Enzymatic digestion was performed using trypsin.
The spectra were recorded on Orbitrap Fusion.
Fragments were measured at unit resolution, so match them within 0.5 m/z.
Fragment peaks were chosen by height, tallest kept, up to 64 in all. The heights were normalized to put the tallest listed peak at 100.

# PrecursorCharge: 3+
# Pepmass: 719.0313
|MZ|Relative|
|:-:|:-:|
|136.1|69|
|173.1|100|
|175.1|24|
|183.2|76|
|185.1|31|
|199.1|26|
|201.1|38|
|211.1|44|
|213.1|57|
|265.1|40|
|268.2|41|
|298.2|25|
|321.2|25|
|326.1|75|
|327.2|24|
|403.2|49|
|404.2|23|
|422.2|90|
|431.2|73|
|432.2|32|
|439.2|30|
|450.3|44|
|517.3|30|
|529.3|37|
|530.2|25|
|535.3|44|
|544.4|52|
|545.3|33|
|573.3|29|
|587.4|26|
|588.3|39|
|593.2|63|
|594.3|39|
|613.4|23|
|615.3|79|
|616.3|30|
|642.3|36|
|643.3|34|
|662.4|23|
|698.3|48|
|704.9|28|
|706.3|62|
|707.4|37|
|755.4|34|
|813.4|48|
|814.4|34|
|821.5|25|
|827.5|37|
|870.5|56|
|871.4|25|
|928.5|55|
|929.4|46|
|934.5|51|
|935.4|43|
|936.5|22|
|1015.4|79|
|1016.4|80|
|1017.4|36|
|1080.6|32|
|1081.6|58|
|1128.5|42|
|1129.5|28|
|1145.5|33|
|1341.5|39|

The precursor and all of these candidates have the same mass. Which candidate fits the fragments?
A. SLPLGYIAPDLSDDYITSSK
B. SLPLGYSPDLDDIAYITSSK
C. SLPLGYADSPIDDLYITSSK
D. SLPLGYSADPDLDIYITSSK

Option A, SLPLGYIAPDLSDDYITSSK.

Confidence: confident, 99%
Peaks accounted for:
a2+	173.1
y4+	422.2
y9+	1015.4
imm(Y)	136.1
y13++	706.3
y8+	928.5
y6+	698.3
y7+	813.4
y5+	535.3
y10+	1128.5
y5++	268.2
b2+	201.1
y10+ iso1	1129.5
b3+	298.2
y3+	321.2
y11-H2O++ or b6-H2O+	613.4